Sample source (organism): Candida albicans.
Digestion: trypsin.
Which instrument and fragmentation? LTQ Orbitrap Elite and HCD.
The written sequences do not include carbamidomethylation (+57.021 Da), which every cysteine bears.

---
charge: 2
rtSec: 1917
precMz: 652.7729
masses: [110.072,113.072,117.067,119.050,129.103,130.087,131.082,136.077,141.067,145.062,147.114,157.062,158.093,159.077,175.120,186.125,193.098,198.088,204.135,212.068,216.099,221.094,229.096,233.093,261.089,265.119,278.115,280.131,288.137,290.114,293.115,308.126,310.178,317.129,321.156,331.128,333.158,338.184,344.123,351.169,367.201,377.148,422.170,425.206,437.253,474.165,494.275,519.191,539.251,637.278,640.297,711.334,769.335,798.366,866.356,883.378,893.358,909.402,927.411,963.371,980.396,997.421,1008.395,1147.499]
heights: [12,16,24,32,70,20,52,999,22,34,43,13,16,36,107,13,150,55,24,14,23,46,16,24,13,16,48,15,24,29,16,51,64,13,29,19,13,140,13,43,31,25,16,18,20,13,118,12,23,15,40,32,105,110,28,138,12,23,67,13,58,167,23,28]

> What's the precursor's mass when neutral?
1303.531 Da, found by subtracting 1.00728 from the m/z and multiplying the difference by 2.

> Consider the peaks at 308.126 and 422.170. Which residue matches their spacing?
A gap of 114.044 fits asparagine (N), residue mass 114.043.

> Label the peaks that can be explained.
y1+ at 175.120, y2+ at 338.184, y3+ at 437.253, y4+ at 494.275, y6+ at 769.335, y7+ at 883.378, y8+ at 997.421, b2+ at 145.062, b3+ at 308.126, b4+ at 422.170, y1-NH3+ at 158.093, y2-NH3+ at 321.156, y5-NH3+ at 637.278, y7-NH3+ at 866.356, y8-NH3+ at 980.396, b3-H2O+ at 290.114, b5-NH3+ at 519.191, a2+ at 117.067, a3+ at 280.131, int GY-CO at 193.098, int GY at 221.094, int NN at 229.096, int YN at 278.115, int CGV at 317.129, int NND at 344.123, immonium Y at 136.077

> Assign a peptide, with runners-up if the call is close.
#1 SGYNNDCGVYR (prob. 99%)
Another precursor seems to contribute: ASGYESATNDYK, charge 2, m/z 653.29; its peaks: y1+ at 147.114, b2+ at 159.077, b3+ at 216.099, y2+ at 310.178, y3+ at 425.206, y4+ at 539.251, y5+ at 640.297, y6+ at 711.334, y7+ at 798.366, y8+ at 927.411, y10+ at 1147.499